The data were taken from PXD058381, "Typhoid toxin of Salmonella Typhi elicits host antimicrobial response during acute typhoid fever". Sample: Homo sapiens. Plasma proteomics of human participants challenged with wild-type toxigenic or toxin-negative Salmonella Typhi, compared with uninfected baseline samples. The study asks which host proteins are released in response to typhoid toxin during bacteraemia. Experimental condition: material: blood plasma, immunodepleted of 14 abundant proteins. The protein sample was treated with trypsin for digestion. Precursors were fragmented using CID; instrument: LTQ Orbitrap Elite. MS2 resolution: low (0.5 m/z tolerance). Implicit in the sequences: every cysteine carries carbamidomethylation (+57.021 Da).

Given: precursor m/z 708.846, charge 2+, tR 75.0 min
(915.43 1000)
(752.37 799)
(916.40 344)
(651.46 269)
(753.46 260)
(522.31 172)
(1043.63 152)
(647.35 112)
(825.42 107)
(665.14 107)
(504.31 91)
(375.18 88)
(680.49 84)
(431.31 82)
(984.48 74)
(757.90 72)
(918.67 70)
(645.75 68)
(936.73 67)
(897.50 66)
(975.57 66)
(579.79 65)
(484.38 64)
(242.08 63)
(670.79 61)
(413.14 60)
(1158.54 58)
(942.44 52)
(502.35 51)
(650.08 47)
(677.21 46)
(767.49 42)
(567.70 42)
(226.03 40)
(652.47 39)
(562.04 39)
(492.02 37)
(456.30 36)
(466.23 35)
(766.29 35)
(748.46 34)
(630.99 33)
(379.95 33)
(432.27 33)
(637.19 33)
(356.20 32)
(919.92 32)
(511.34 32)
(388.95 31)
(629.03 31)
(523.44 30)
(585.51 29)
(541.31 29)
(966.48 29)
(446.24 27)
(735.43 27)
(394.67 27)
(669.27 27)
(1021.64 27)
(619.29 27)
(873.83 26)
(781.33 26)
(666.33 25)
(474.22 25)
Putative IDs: {"(fo)-VMDKYTFELSR": "90%"}
Mods: formylation on the N-terminus; Explained intensity: 66%; Backbone bonds with an ion: 7 of 10; From protein: Vitamin D-binding protein (GC, P02774); Organism: Homo sapiens; Neutral mass: 1415.677 Da; Order not shown by the fragments: V1-M2, L9-R11
Fragment matches:
- 356.20: b3-H2O+
- 375.18: y3+
- 474.22: a4+
- 502.35: b4+
- 504.31: y4+
- 522.31: y8++
- 579.79: y9++
- 647.35: b5-H2O+
- 651.46: y5+
- 652.47: y5+ 13C
- 665.14: b5+
- 666.33: b5+ 13C
- 735.43: y6-NH3+
- 752.37: y6+
- 753.46: y6+ 13C
- 766.29: b6+
- 897.50: y7-H2O+
- 915.43: y7+
- 916.40: y7+ 13C
- 1043.63: y8+
- 1158.54: y9+